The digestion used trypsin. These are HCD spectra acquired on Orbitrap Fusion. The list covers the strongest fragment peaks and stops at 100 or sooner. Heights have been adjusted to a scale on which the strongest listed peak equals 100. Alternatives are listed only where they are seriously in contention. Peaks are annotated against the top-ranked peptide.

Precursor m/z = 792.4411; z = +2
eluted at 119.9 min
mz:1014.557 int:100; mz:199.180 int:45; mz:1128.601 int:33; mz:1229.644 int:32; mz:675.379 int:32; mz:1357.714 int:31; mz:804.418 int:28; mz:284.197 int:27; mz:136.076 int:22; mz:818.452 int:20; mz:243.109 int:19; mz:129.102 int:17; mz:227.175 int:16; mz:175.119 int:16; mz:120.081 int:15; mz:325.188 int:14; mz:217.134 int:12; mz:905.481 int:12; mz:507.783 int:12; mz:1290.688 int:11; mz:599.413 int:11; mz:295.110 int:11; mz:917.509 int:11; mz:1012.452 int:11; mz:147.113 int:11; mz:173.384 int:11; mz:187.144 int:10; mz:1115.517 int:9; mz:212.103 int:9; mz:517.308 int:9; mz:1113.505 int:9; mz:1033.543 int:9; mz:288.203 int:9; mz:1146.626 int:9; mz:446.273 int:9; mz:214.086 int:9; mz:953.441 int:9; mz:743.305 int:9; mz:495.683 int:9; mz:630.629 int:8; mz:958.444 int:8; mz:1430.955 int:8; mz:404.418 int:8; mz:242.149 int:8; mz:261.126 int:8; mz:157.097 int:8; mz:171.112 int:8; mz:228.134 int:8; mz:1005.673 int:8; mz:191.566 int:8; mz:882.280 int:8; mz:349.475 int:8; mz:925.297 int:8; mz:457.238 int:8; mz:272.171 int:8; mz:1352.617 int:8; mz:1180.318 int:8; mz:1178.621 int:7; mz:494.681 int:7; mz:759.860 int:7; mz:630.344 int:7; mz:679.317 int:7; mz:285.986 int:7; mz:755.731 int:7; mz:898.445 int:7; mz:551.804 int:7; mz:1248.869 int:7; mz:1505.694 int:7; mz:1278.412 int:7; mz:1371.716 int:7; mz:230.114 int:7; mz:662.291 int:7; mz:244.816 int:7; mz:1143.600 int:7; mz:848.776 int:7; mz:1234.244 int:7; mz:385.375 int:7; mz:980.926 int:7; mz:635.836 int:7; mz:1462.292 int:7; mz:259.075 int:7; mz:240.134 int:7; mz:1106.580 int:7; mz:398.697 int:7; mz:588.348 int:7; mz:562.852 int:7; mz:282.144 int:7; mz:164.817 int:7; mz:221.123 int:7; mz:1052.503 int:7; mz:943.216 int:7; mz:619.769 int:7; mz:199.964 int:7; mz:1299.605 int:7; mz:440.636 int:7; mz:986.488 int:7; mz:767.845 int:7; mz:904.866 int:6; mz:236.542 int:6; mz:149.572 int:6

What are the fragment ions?
y1 (175.119); a2 (199.180); GAT-H2O internal (212.103); b2 (227.175); GAT internal (230.114); IGA internal (242.149); b3 (284.197); y2 (288.203); NPL internal (325.188); y4 (446.273); y10++ (507.783); y5 (517.308); y6 (588.348); y7 (675.379); y8 (804.418); y9 (917.509); y10 (1014.557); y11 (1128.601); y12 (1229.644); y14 (1357.714)

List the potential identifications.
IIGATNPLESAAGTIR (99%)

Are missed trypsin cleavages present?
The peptide contains none.

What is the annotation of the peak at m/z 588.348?
m/z 588.348, ion y6, the last 6 residues (AAGTIR), charge 1+.